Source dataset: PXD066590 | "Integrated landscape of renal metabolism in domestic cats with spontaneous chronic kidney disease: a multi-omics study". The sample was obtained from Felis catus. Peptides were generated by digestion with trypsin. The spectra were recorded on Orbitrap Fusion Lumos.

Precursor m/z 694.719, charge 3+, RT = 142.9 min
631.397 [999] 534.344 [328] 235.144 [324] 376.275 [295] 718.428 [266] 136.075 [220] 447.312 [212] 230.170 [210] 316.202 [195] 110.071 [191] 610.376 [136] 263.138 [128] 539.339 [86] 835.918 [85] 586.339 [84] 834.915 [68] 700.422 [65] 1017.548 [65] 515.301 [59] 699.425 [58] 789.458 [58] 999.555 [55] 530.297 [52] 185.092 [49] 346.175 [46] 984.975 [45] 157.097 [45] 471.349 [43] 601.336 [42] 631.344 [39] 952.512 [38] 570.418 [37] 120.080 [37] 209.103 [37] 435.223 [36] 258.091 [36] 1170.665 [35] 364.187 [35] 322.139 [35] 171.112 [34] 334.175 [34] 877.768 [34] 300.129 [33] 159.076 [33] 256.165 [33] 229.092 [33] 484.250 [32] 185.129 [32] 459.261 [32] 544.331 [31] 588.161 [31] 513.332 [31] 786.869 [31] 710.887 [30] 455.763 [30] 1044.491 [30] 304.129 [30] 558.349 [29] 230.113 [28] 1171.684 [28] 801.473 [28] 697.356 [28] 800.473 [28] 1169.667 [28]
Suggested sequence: YVASYLLAALGGNASPSAK[+229.1629]
Conf.: 99%
Mods: a TMT 6/10/11-plex tag on K19
Monoisotopic mass: 2081.1360 Da
Intensity explained: 71%
Bonds covered: 12 of 18
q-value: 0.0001
Species: Felis catus
Precursor neutral mass: 2081.135 Da
Marked peaks: 376.275: y1 | 447.312: y2 | 534.344: y3 | 631.397: y4 | 316.202: y4++ | 718.428: y5 | 789.458: y6 | 1017.548: y9 | 601.336: y11++ | 263.138: b2 | 334.175: b3 | 697.356: b6 | 952.512: b9 | 700.422: y5-H2O | 235.144: a2 | 157.097: int. SP-CO | 159.076: int. AS | 171.112: int. VA | 185.092: int. SP | 185.129: int. LA | 229.092: int. GGN | 256.165: int. LAA | 300.129: int. GGNA | 304.129: int. ASY-H2O | 322.139: int. ASY | 346.175: int. SYL-H2O | 364.187: int. SYL | 435.223: int. ASYL | 136.075: immonium Y | 230.170: cleaved tag